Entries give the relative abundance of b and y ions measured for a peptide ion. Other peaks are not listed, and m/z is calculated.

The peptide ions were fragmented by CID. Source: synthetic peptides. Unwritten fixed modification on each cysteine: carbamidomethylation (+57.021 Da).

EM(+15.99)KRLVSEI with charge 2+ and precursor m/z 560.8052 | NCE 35
261.14 [18] <y2>
277.09 [3] <b2>
281.14 [1] <b4 2+>
348.18 [25] <y3>
387.22 [5] <b6 2+>
405.18 [2] <b3>
422.77 [17] <y7 2+>
430.74 [10] <b7 2+>
447.24 [8] <y4>
496.28 [100] <y8 2+>
560.33 [1] <y5>
561.28 [1] <b4>
674.37 [6] <b5>
716.43 [15] <y6>
773.43 [44] <b6>
844.53 [19] <y7>
860.47 [28] <b7>
989.51 [54] <b8>
991.56 [1] <y8>

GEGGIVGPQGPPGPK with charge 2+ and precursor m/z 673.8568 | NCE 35
244.09 [2] <b3>
244.17 [2] <y2>
301.11 [2] <b4>
301.19 [2] <y3>
389.22 [1] <y8 2+>
398.24 [2] <y4>
414.20 [10] <b5>
417.73 [1] <y9 2+>
467.26 [7] <y10 2+>
495.29 [24] <y5>
513.27 [23] <b6>
523.80 [3] <y11 2+>
552.31 [21] <y6>
570.29 [8] <b7>
580.82 [8] <y13 2+>
667.34 [1] <b8>
680.37 [1] <y7>
777.43 [37] <y8>
795.40 [6] <b9>
834.45 [100] <y9>
852.42 [6] <b10>
933.52 [60] <y10>
949.47 [1] <b11>
1046.53 [2] <b12>
1046.60 [2] <y11>
1103.55 [2] <b13>
1103.62 [2] <y12>
1160.64 [1] <y13>
1200.60 [1] <b14>

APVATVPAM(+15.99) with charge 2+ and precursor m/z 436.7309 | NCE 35
166.05 [30] <y1>
169.10 [6] <b2>
237.09 [11] <y2>
268.17 [17] <b3>
334.14 [100] <y3>
339.20 [9] <b4>
433.21 [1] <y4>
440.25 [1] <b5>
534.26 [5] <y5>
539.32 [75] <b6>
605.30 [20] <y6>
636.37 [2] <b7>
704.36 [8] <y7>
707.41 [27] <b8>

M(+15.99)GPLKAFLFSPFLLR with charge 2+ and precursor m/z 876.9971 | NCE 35
288.20 [2] <y2>
302.12 [4] <b3>
381.20 [1] <b7 2+>
401.29 [2] <y3>
415.20 [5] <b4>
440.26 [1] <y7 2+>
511.28 [2] <b9 2+>
543.30 [7] <b5>
548.36 [2] <y4>
554.80 [2] <b10 2+>
570.33 [2] <y9 2+>
603.32 [2] <b11 2+>
605.85 [3] <y10 2+>
614.33 [10] <b6>
645.41 [20] <y5>
669.90 [9] <y11 2+>
726.44 [3] <y12 2+>
732.44 [35] <y6>
733.40 [12] <b13 2+>
761.40 [11] <b7>
774.97 [21] <y13 2+>
803.48 [11] <y14 2+>
879.51 [10] <y7>
992.59 [38] <y8>
1021.55 [13] <b9>
1108.59 [8] <b10>
1139.66 [62] <y9>
1205.64 [3] <b11>
1210.70 [100] <y10>
1338.79 [18] <y11>
1352.71 [1] <b12>
1451.88 [2] <y12>
1465.79 [2] <b13>
1548.93 [1] <y13>
1578.88 [5] <b14>
1605.95 [2] <y14>

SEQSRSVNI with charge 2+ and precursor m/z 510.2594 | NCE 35
217.08 [15] <b2>
246.14 [46] <y2>
294.64 [1] <b5 2+>
338.16 [1] <b6 2+>
338.19 [1] <y6 2+>
345.14 [9] <b3>
345.21 [9] <y3>
387.69 [3] <b7 2+>
402.22 [35] <y7 2+>
432.17 [11] <b4>
432.25 [11] <y4>
444.71 [62] <b8 2+>
466.74 [1] <y8 2+>
588.27 [24] <b5>
588.35 [24] <y5>
675.31 [31] <b6>
675.38 [31] <y6>
774.37 [100] <b7>
803.44 [30] <y7>
888.42 [14] <b8>
932.48 [1] <y8>

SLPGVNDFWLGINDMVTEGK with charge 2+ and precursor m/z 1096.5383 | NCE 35
333.18 [1] <y3>
355.20 [1] <b4>
434.22 [2] <y4>
454.27 [1] <b5>
532.26 [1] <y10 2+>
533.29 [1] <y5>
568.31 [1] <b6>
664.33 [2] <y6>
683.34 [1] <b7>
755.37 [1] <y13 2+>
779.36 [1] <y7>
830.40 [1] <b8>
869.91 [1] <y15 2+>
893.40 [7] <y8>
919.44 [1] <y16 2+>
996.48 [100] <y18 2+>
1006.49 [2] <y9>
1016.48 [3] <b9>
1063.51 [15] <y10>
1129.57 [2] <b10>
1176.59 [9] <y11>
1186.59 [1] <b11>
1299.67 [2] <b12>
1362.67 [5] <y12>
1413.72 [1] <b13>
1509.74 [3] <y13>
1528.74 [1] <b14>
1624.77 [1] <y14>
1659.78 [1] <b15>
1738.81 [3] <y15>
1758.85 [1] <b16>
1837.88 [1] <y16>
1859.90 [1] <b17>
1894.90 [1] <y17>
1988.94 [1] <b18>
1991.95 [1] <y18>

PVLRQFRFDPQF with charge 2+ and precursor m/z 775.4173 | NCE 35
294.14 [1] <y2>
310.21 [1] <b3>
371.22 [1] <b6 2+>
391.20 [4] <y3>
405.20 [1] <y6 2+>
449.27 [3] <b7 2+>
466.31 [1] <b4>
506.22 [1] <y4>
522.81 [1] <b8 2+>
580.32 [100] <b9 2+>
594.37 [1] <b5>
628.85 [1] <b10 2+>
653.29 [1] <y5>
677.36 [1] <y10 2+>
692.88 [3] <b11 2+>
726.89 [1] <y11 2+>
741.44 [1] <b6>
809.39 [1] <y6>
897.54 [1] <b7>
956.46 [1] <y7>
1044.61 [1] <b8>
1084.52 [1] <y8>
1159.64 [5] <b9>
1240.62 [1] <y9>
1256.69 [1] <b10>
1353.71 [1] <y10>
1384.75 [1] <b11>
1452.77 [1] <y11>

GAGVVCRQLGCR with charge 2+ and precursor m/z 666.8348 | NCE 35
186.09 [1] <b3>
285.16 [36] <b4>
335.15 [12] <y2>
384.22 [25] <b5>
392.17 [59] <y3>
395.21 [7] <y6 2+>
471.25 [4] <b9 2+>
475.23 [11] <y7 2+>
505.26 [50] <y4>
524.76 [23] <y8 2+>
544.25 [11] <b6>
574.29 [20] <y9 2+>
579.78 [3] <b11 2+>
602.81 [55] <y10 2+>
633.31 [70] <y5>
638.32 [11] <y11 2+>
700.36 [46] <b7>
789.41 [5] <y6>
828.41 [32] <b8>
941.50 [100] <b9>
949.45 [6] <y7>
998.52 [44] <b10>
1048.51 [4] <y8>
1147.58 [1] <y9>
1158.55 [49] <b11>
1204.60 [1] <y10>

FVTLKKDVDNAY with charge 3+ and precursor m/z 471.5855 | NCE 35
182.08 [32] <y1>
247.14 [13] <b2>
253.12 [3] <y2>
295.19 [1] <b5 2+>
348.19 [3] <b3>
359.24 [1] <b6 2+>
367.16 [1] <y3>
412.69 [1] <y7 2+>
416.75 [1] <b7 2+>
461.28 [1] <b4>
476.74 [1] <y8 2+>
482.19 [1] <y4>
523.80 [2] <b9 2+>
533.28 [1] <y9 2+>
580.82 [6] <b10 2+>
581.26 [6] <y5>
583.81 [30] <y10 2+>
589.37 [1] <b5>
616.34 [100] <b11 2+>
633.34 [2] <y11 2+>
696.28 [1] <y6>
717.47 [1] <b6>
824.38 [1] <y7>
832.49 [1] <b7>
931.56 [1] <b8>
1046.59 [1] <b9>
1065.56 [1] <y9>